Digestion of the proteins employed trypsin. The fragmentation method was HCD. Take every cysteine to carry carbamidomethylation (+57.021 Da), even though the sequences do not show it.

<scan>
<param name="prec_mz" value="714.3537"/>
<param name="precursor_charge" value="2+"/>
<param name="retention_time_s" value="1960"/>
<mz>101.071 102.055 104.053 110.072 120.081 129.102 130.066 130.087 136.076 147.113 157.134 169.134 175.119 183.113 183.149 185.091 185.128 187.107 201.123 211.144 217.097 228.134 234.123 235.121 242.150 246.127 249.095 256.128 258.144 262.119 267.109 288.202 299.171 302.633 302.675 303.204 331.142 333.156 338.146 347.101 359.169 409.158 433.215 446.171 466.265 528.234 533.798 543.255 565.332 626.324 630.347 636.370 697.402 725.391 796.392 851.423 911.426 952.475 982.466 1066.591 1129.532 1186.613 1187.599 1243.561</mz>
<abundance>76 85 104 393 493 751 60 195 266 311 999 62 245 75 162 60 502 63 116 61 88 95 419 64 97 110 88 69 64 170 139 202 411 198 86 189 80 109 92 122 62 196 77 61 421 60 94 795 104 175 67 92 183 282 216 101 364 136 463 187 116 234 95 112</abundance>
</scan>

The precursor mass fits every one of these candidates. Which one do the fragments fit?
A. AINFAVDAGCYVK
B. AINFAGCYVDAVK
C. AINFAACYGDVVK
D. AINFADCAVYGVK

D, that is, AINFADCAVYGVK. How many b and y ions does each candidate match? 7 for A, 7 for B, 7 for C and 12 for D.

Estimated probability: 0.99
Assigned peaks: 157.13 (a2+), 129.10 (y1-H2O+), 185.13 (b2+), 120.08 (Imm-F), 982.47 (y9+), 466.27 (y4+), 234.12 (internal NF-CO), 299.17 (b3+), 911.43 (y8+), 147.11 (y1+), 136.08 (Imm-Y), 796.39 (y7+), 130.09 (y1-NH3+), 303.20 (y3+), 262.12 (internal NF), 347.10 (internal ADC), 1129.53 (y10+), 1243.56 (y11+), 333.16 (internal NFA), 565.33 (y5+), 228.13 (internal IN), 636.37 (y6+), 331.14 (internal CAV), 446.17 (internal DCAV)